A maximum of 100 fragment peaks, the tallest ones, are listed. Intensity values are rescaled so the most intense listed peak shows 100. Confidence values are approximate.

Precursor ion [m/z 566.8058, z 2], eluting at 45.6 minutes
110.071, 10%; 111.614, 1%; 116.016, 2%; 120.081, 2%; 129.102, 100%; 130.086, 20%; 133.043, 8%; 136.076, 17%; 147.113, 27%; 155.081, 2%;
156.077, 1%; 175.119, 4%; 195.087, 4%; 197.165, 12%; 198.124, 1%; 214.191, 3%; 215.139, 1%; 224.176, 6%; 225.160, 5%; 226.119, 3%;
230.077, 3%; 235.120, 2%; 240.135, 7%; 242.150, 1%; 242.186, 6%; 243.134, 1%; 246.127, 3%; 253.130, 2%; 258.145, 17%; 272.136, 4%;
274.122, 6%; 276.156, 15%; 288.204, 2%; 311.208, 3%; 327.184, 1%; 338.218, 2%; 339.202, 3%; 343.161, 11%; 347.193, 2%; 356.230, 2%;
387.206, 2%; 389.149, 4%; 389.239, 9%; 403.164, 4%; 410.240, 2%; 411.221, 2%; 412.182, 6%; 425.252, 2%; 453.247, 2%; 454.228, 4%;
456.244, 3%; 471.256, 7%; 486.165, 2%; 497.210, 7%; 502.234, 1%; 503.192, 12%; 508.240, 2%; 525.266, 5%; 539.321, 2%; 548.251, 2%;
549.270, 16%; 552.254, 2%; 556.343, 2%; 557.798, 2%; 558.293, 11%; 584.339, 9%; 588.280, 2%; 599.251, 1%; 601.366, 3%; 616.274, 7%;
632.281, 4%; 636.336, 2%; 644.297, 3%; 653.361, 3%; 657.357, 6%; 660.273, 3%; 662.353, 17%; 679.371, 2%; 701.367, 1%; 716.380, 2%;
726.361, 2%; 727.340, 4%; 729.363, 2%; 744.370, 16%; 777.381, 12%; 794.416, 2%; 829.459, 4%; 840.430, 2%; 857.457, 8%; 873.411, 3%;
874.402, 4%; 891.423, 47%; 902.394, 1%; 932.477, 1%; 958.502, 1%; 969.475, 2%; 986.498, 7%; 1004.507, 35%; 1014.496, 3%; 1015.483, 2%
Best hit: KLNDLC[Carbamidomethyl]IEK 99%
Modified residues: carbamidomethylation on C6
Formula: C48H85N13O16S
Theoretical neutral mass: 1131.5958 Da
Intensity explained: 75%
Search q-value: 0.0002
Residues the ladder does not order: none
Assignments: [(129.102, "y1-H2O"), (130.086, "y1-NH3"), (133.043, "imm(C(cam))"), (147.113, "y1"), (214.191, "a2"), (215.139, "internal-IE-CO"), (224.176, "b2-H2O"), (225.160, "b2-NH3"), (230.077, "internal-ND"), (242.186, "b2"), (243.134, "internal-IE"), (246.127, "internal-LC[Carbamidomethyl]-CO"), (258.145, "y2-H2O"), (274.122, "internal-LC[Carbamidomethyl]"), (276.156, "y2"), (338.218, "b3-H2O"), (339.202, "b3-NH3"), (343.161, "internal-LND"), (356.230, "b3"), (387.206, "internal-LC[Carbamidomethyl]I"), (389.149, "internal-DLC[Carbamidomethyl]"), (389.239, "y3"), (403.164, "internal-C[Carbamidomethyl]IE"), (453.247, "b4-H2O"), (454.228, "b4-NH3"), (456.244, "internal-LNDL"), (471.256, "b4"), (502.234, "internal-DLC[Carbamidomethyl]I"), (503.192, "internal-NDLC[Carbamidomethyl]"), (549.270, "y4"), (556.343, "a5"), (557.798, "precursor-H2O^2"), (558.293, "precursor-NH3^2"), (584.339, "b5"), (662.353, "y5"), (716.380, "a6"), (726.361, "b6-H2O"), (727.340, "b6-NH3"), (744.370, "b6"), (777.381, "y6"), (829.459, "a7"), (840.430, "b7-NH3"), (857.457, "b7"), (873.411, "y7-H2O"), (874.402, "y7-NH3"), (891.423, "y7"), (958.502, "a8"), (969.475, "b8-NH3"), (986.498, "b8"), (1004.507, "y8")]

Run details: enzyme=trypsin. The mass spectrometer used was Orbitrap Exploris 480, with HCD as the fragmentation method.